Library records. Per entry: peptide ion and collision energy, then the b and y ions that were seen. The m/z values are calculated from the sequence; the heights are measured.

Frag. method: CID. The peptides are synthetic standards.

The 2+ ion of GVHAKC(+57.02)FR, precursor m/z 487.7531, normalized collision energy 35
157.097 ... 22 [b2]
175.119 ... 171 [y1]
183.100 ... 13 [b4(2+)]
247.148 ... 6 [b5(2+)]
294.156 ... 171 [b3]
305.660 ... 75 [y4(2+)]
322.187 ... 72 [y2]
327.163 ... 15 [b6(2+)]
341.179 ... 52 [y5(2+)]
365.193 ... 123 [b4]
400.697 ... 56 [b7(2+)]
409.708 ... 1000 [y6(2+)]
459.242 ... 458 [y7(2+)]
482.218 ... 110 [y3]
493.288 ... 15 [b5]
610.313 ... 261 [y4]
653.319 ... 98 [b6]
681.350 ... 356 [y5]
800.387 ... 116 [b7]
818.409 ... 63 [y6]
917.477 ... 3 [y7]

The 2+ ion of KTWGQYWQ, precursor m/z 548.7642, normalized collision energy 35
230.150 ... 94 [b2]
237.129 ... 3 [b4(2+)]
301.158 ... 1 [b5(2+)]
333.156 ... 312 [y2]
416.229 ... 145 [b3]
473.251 ... 79 [b4]
475.730 ... 236 [b7(2+)]
496.219 ... 411 [y3]
601.309 ... 515 [b5]
624.278 ... 44 [y4]
681.299 ... 156 [y5]
764.373 ... 501 [b6]
867.378 ... 205 [y6]
950.452 ... 1000 [b7]
968.426 ... 11 [y7]

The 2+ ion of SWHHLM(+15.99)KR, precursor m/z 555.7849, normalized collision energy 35
175.119 ... 105 [y1]
274.119 ... 31 [b2]
282.170 ... 7 [y4(2+)]
303.214 ... 51 [y2]
331.164 ... 35 [b5(2+)]
350.700 ... 133 [y5(2+)]
404.682 ... 30 [b6(2+)]
411.178 ... 219 [b3]
419.229 ... 1000 [y6(2+)]
450.249 ... 157 [y3]
468.729 ... 71 [b7(2+)]
512.269 ... 262 [y7(2+)]
548.236 ... 228 [b4]
563.333 ... 151 [y4]
661.320 ... 106 [b5]
700.392 ... 611 [y5]
808.356 ... 51 [b6]
837.451 ... 97 [y6]
936.451 ... 152 [b7]

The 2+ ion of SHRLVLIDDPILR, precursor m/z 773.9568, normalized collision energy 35
225.098 ... 1 [b2]
288.203 ... 5 [y2]
381.199 ... 11 [b3]
401.287 ... 3 [y3]
410.264 ... 2 [b7(2+)]
421.243 ... 1 [y7(2+)]
494.283 ... 4 [b4]
498.340 ... 938 [y4]
525.291 ... 6 [b9(2+)]
527.319 ... 1 [y9(2+)]
573.817 ... 11 [b10(2+)]
583.861 ... 1 [y10(2+)]
593.352 ... 9 [b5]
613.367 ... 193 [y5]
630.359 ... 7 [b11(2+)]
661.911 ... 15 [y11(2+)]
686.901 ... 5 [b12(2+)]
706.436 ... 10 [b6]
728.394 ... 13 [y6]
730.441 ... 7 [y12(2+)]
819.520 ... 20 [b7]
841.478 ... 11 [y7]
934.547 ... 363 [b8]
954.562 ... 20 [y8]
1049.574 ... 1000 [b9]
1053.630 ... 12 [y9]
1146.627 ... 2 [b10]
1166.714 ... 29 [y10]
1259.711 ... 11 [b11]
1322.815 ... 1 [y11]
1372.795 ... 26 [b12]
1459.874 ... 1 [y12]

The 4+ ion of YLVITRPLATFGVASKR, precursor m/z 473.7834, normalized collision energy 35
152.111 ... 1 [y2(2+)]
154.433 ... 1 [y4(3+)]
175.119 ... 11 [y1]
187.455 ... 3 [y5(3+)]
206.462 ... 1 [y6(3+)]
231.145 ... 6 [y4(2+)]
255.485 ... 1 [y7(3+)]
277.155 ... 376 [b2]
280.679 ... 8 [y5(2+)]
289.168 ... 4 [y8(3+)]
303.214 ... 5 [y2]
309.190 ... 17 [y6(2+)]
373.732 ... 44 [b6(2+)]
376.223 ... 89 [b3]
382.724 ... 32 [y7(2+)]
382.893 ... 32 [y11(3+)]
390.246 ... 20 [y3]
433.248 ... 21 [y8(2+)]
434.926 ... 33 [y12(3+)]
461.283 ... 53 [y4]
468.609 ... 5 [y13(3+)]
468.767 ... 5 [y9(2+)]
489.307 ... 16 [b4]
506.303 ... 1000 [y14(3+)]
514.319 ... 5 [b9(2+)]
525.309 ... 6 [y10(2+)]
560.352 ... 19 [y5]
564.842 ... 7 [b10(2+)]
573.835 ... 124 [y11(2+)]
590.355 ... 9 [b5]
617.373 ... 36 [y6]
638.377 ... 5 [b11(2+)]
651.886 ... 3 [y12(2+)]
666.887 ... 8 [b12(2+)]
702.410 ... 21 [y13(2+)]
716.422 ... 3 [b13(2+)]
746.456 ... 4 [b6]
758.952 ... 9 [y14(2+)]
764.441 ... 5 [y7]
795.456 ... 1 [b15(2+)]
808.486 ... 1 [y15(2+)]
843.509 ... 1 [b7]
859.504 ... 1 [b16(2+)]
865.489 ... 1 [y8]
936.526 ... 1 [y9]
1027.630 ... 1 [b9]
1146.663 ... 1 [y11]
1332.767 ... 1 [b12]